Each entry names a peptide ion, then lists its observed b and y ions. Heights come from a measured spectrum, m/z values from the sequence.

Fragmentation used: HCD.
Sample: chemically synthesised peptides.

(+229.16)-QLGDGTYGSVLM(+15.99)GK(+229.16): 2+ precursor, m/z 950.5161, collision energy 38
358.229 999 b1
376.276 200 y1
433.297 430 y2
471.313 320 b2
528.334 120 b3
580.333 50 y3
643.361 709 b4
693.417 30 y4
700.383 90 b5
801.430 160 b6
964.494 70 b7
1021.515 70 b8
1108.547 130 b9
1207.616 70 b10
1320.700 40 b11

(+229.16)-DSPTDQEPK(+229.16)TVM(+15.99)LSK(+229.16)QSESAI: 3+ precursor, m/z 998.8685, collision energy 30
345.197 549 b1
432.229 320 b2
630.330 80 b4
728.888 300 b9 2+
745.357 999 b5
779.412 240 b10 2+
828.946 350 b11 2+
873.415 110 b6
902.464 599 b12 2+
959.006 100 b13 2+
991.562 80 y7
997.074 659 y14 2+
1002.458 599 b7
1061.595 80 y15 2+
1078.594 130 y8
1125.624 450 y16 2+
1191.678 60 y9
1282.188 80 y19 2+
1325.704 160 y20 2+
1338.714 50 y10

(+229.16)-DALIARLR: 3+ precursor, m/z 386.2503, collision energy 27
175.119 380 y1
222.656 10 y3 2+
258.174 50 y4 2+
288.203 140 y2
314.716 70 y5 2+
345.197 280 b1
371.258 80 y6 2+
406.777 909 y7 2+
416.234 639 b2
435.274 559 b6 2+
491.816 190 b7 2+
515.341 90 y4
529.318 999 b3
628.425 40 y5
642.402 130 b4
713.440 30 b5

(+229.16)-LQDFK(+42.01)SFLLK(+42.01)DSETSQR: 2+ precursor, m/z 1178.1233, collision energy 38
175.119 360 y1
303.178 70 y2
343.254 589 b1
390.210 100 y3
471.313 300 b2
491.257 270 y4
586.340 999 b3
620.300 60 y5
707.332 839 y6
733.408 160 b4
822.359 80 y7
903.514 180 b5
990.546 130 b6
1105.548 60 y9
1137.614 50 b7
1218.632 50 y10
1250.698 70 b8
1363.782 30 b9
1452.733 30 y12

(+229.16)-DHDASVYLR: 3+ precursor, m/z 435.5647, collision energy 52
175.119 410 y1
241.632 310 b2 2+
288.203 80 y2
299.145 170 b3 2+
345.197 999 b1
451.266 70 y3
482.256 160 b2
550.335 20 y4
597.283 100 b3
637.367 20 y5